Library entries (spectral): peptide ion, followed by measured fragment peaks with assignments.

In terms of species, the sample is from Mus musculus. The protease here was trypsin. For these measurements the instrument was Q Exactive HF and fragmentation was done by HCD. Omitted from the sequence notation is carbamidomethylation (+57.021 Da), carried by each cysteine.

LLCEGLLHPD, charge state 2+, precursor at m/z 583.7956
110.071	595	Imm-H
116.016	47	?
120.081	76	?
129.102	26	?
131.118	90	?
133.043	359	Imm-C(cam)
143.117	53	?
147.112	44	?
171.076	26	?
173.128	107	?
175.118	22	?
183.112	23	?
185.164	132	?
187.143	65	?
199.052	47	?
199.071	54	?
199.180	999	a2
201.122	44	?
223.156	80	int LH-CO
227.174	224	b2
231.097	596	y2
235.118	83	int HP
246.126	26	int LC-CO
251.150	182	int LH
257.095	21	?
262.084	131	int CE-CO
273.053	18	?
274.121	67	int LC
290.080	161	int CE
300.154	62	int EGL
312.153	21	?
332.134	88	?
347.101	263	int CEG
350.143	112	y3-H2O
364.234	26	int LLH
368.155	309	y3
387.203	55	b3
393.259	124	?
395.225	21	?
413.235	22	int EGLL
421.254	195	int GLLH
432.189	73	?
442.174	18	?
460.185	175	int LCEG
481.240	46	y4
504.295	23	?
505.276	28	?
522.300	71	?
532.286	28	?
545.272	67	a5
550.298	153	?
552.218	22	?
555.257	21	b5-H2O
573.270	79	b5
651.345	150	y6
665.304	74	?
682.330	201	?
692.314	25	?
710.323	255	?
780.383	88	y7
823.404	46	?
940.412	162	y8
952.483	20	?
1053.504	18	y9
Est. probability: 99%